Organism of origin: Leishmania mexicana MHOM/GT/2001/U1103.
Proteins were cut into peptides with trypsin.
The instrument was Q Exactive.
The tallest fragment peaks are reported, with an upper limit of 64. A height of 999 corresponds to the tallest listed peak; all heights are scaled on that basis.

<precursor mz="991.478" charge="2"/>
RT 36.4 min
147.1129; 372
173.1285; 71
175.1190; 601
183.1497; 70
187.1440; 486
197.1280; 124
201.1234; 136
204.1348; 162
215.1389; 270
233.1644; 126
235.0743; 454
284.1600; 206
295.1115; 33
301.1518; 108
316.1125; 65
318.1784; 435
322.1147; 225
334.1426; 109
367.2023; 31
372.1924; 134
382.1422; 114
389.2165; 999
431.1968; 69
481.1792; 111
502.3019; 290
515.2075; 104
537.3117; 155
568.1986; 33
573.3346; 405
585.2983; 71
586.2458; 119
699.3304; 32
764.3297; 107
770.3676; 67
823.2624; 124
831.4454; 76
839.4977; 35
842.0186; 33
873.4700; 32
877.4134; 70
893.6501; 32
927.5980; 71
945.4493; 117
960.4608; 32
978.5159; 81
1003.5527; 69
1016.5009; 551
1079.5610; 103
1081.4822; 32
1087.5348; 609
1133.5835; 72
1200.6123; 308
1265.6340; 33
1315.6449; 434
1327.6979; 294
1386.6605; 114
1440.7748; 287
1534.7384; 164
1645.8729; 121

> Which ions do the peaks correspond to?
- y1, 147.11
- int LS-CO, 173.13
- a2, 187.14
- b2-H2O, 197.13
- int LS, 201.12
- y2, 204.13
- b2, 215.14
- int SM(+15.99), 235.07
- b3-H2O, 284.16
- int M(+15.99)F, 295.11
- y3-NH3, 301.15
- int DEA, 316.11
- y3, 318.18
- y4-NH3, 372.19
- int SM(+15.99)F, 382.14
- y4, 389.22
- b4-H2O, 431.20
- y5, 502.30
- y6, 573.33
- b7-H2O, 764.33
- b8-H2O, 877.41
- y9, 945.45
- y10, 1016.50
- y11, 1087.53
- y12, 1200.61
- y13, 1315.64
- y14, 1386.66

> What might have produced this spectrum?
TLSM(+15.99)FADIAAQDEAIANGK - very strong

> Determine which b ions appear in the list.
b2.